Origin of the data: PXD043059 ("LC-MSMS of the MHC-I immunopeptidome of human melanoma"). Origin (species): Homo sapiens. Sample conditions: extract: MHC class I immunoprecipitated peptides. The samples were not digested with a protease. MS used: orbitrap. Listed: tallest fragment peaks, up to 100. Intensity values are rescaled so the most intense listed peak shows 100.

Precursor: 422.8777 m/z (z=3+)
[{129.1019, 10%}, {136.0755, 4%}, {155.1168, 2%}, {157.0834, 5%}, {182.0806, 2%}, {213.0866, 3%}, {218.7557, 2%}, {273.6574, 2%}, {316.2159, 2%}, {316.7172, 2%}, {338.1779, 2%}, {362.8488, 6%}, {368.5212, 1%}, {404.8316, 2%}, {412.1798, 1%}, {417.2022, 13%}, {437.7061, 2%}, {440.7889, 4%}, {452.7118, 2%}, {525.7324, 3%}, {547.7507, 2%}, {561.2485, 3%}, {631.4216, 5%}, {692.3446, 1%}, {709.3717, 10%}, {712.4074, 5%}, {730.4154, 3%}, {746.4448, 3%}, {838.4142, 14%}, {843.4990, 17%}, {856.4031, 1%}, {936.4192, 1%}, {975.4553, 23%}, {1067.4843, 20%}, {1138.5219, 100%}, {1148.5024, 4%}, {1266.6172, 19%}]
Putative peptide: KANDENRRTY
Confidence in the match: 99%
Modifications: none
Chemical formula: C51H83N19O19
Calculated mass: 1265.6113 Da
Precursor mass error: +0.0 ppm
Matched intensity: 63%
Bonds covered: 5 of 9
Fragment annotation: y1 182.08 | y5 709.37 | y6 838.41 | y8 1067.48 | y9 1138.52 | y5-NH3 692.34 | y7-NH3 936.42 | y8-NH3(2+) 525.73 | y9-NH3(2+) 561.25 | b4-NH3 412.18 | precursor-NH3(3+) 417.20 | precursor 1266.62 | imm(Y) 136.08